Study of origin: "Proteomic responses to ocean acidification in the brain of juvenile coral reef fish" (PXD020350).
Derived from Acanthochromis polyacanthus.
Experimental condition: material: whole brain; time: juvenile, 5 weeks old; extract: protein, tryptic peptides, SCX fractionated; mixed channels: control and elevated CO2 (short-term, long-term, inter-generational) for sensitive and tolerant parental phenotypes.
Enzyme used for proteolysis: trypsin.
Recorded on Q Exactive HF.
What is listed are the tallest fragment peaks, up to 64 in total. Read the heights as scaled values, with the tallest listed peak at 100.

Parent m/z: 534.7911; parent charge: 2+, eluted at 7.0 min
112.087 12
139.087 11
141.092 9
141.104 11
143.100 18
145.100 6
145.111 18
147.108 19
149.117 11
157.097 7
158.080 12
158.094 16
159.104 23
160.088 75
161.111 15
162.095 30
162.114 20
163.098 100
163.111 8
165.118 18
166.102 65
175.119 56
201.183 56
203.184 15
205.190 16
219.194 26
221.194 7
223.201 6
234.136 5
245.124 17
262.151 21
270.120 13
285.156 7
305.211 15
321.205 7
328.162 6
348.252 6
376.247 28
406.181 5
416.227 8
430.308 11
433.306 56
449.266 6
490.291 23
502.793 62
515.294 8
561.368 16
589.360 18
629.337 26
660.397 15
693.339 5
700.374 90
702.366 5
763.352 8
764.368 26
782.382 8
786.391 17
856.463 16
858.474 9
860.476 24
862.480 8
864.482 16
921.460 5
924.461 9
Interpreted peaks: 175.119: y(1) +R, 262.151: y(2) +S, 693.339: y(6), 376.247: b(1) +(+304.21)-A, 490.291: b(2) +N, 589.360: b(3) +V, 660.397: b(4) +A, 158.094: y(1)-17, 245.124: y(2)-17, 416.227: y(4)-64, 515.294: y(5)-64, 629.337: y(6)-64, 348.252: a(1), 561.368: a(3), 502.793: precursor-64(2+), 112.087: immonium R-17, 305.211: intact tag
Assignment: (+304.21)-ANVAM(+15.99)SR 99%
Calculated mass: 1067.5700 Da; Precursor error: -2.2 ppm; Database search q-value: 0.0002; Order taken from the database: none